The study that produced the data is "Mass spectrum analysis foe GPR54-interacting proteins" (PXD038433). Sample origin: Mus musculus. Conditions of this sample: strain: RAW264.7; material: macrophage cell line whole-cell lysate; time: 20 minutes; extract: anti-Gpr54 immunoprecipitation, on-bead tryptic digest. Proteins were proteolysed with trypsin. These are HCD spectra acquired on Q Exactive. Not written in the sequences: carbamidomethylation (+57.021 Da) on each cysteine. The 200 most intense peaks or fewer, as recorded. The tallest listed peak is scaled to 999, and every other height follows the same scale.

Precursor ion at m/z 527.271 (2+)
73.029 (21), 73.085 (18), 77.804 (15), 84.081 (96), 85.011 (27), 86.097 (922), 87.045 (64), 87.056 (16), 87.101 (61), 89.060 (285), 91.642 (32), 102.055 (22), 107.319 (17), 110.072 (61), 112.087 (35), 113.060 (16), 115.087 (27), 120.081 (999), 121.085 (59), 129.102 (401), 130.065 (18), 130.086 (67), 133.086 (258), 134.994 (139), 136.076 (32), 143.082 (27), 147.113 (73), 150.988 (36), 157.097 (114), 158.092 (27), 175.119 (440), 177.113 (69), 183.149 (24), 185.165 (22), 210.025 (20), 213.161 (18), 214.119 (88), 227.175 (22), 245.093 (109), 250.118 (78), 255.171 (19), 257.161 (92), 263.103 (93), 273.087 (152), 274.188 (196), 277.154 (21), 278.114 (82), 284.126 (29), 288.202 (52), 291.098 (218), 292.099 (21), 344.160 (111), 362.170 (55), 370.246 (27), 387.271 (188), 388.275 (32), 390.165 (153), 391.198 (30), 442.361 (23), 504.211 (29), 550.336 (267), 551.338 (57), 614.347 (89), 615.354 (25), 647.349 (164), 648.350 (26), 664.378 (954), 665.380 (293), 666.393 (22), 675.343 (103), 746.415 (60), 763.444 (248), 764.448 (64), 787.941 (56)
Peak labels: y1 +R = 175.119; y2 +V = 274.188; y3 +L = 387.271; y4 +Y = 550.336; y5 +N = 664.378; y6 +V = 763.444; b2 +(+27.99)-DF = 291.098; b3 +V = 390.165; b4 +N = 504.211; y1-NH3 = 158.092; y2-NH3 = 257.161; y3-NH3 = 370.246; y5-NH3 = 647.349; y6-NH3 = 746.415; b2-H2O = 273.087; a2 = 263.103; a3 = 362.170; internal-LV-CO = 185.165; internal-LV = 213.161; internal-VN = 214.119; internal-NY-CO = 250.118; internal-YL = 277.154; internal-NY = 278.114; internal-NYL = 391.198; imm(L/I) = 86.097; imm(N) = 87.056; imm(R-NH3) = 112.087; imm(F) = 120.081; imm(Y) = 136.076; imm(L/I) M+1 = 87.101; imm(F) M+1 = 121.085; b2 M+1 = 292.099; y3 M+1 = 388.275; y4 M+1 = 551.338; y5-NH3 M+1 = 648.350; y5 M+1 = 665.380; y6 M+1 = 764.448
Top hit: (+27.99)-DFVNYLVR
Posterior probability: 85%
Modifications: formylation on the N-terminus
Theoretical neutral mass: 1052.5291 Da
Intensity explained: 71%
Bonds covered: 6 of 7
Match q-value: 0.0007
Protein: ATP-dependent RNA helicase A (Dhx9, O70133)
Neutral mass: 1052.527 Da
Order taken from the database: D1-F2